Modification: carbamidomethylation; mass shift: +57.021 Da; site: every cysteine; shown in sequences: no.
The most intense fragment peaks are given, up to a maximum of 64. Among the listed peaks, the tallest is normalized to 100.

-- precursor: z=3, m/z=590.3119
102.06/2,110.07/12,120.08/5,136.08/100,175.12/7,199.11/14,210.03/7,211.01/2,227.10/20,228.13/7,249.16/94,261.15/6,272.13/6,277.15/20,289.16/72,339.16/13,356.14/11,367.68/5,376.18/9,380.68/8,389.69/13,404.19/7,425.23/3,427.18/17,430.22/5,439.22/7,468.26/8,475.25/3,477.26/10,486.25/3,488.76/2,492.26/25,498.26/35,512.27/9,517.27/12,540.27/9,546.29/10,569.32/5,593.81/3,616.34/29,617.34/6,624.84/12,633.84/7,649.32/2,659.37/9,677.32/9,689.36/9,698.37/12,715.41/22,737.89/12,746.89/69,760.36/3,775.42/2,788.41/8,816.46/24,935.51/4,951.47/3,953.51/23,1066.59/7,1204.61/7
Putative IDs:
1. YLPEEALHTVVIDNR | 99%
Elemental formula: C79H125N21O25 | Theoretical neutral mass: 1767.9155 Da | Precursor error: -0.9 ppm | Share of listed intensity explained: 79% | Bonds covered: 13 of 14 | Organism: Toxoplasma gondii | Precursor neutral mass: 1767.914 Da | Residues the ladder does not order: Y1-L2
Ions assigned: y(1) = 175.12; y(2) = 289.16; y(3) = 404.19; y(4) = 517.27; y(5) = 616.34; y(6) = 715.41; y(7) = 816.46; y(8) = 953.51; y(8)++ = 477.26; y(9) = 1066.59; y(10)++ = 569.32; y(11)++ = 633.84; y(12)++ = 698.37; y(13)++ = 746.89; y(13)+++ = 498.26; b(2) = 277.15; y(2)-NH3 = 272.13; y(8)-H2O = 935.51; y(8)-H2O++ = 468.26; y(11)-H2O++ = 624.84; y(12)-H2O++ = 689.36; y(13)-H2O++ = 737.89; a(2) = 249.16; PE-CO internal = 199.11; PE internal = 227.10; PEE internal = 356.14; PEEA internal = 427.18; PEEAL internal = 540.27; PEEALH internal = 677.32; Imm-E = 102.06; Imm-H = 110.07; Imm-Y = 136.08

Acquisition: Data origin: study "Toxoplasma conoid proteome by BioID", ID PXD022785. Sampled organism(s): Toxoplasma gondii RH. Recorded for this sample: strain: RH Δku80 TATi; material: tachyzoites; treatment: biotin; dose: 150 µM; time: 24 h; medium: ED1 medium in human foreskin fibroblasts; extract: streptavidin pulldown. enzyme=trypsin. Instrument of acquisition: Q Exactive.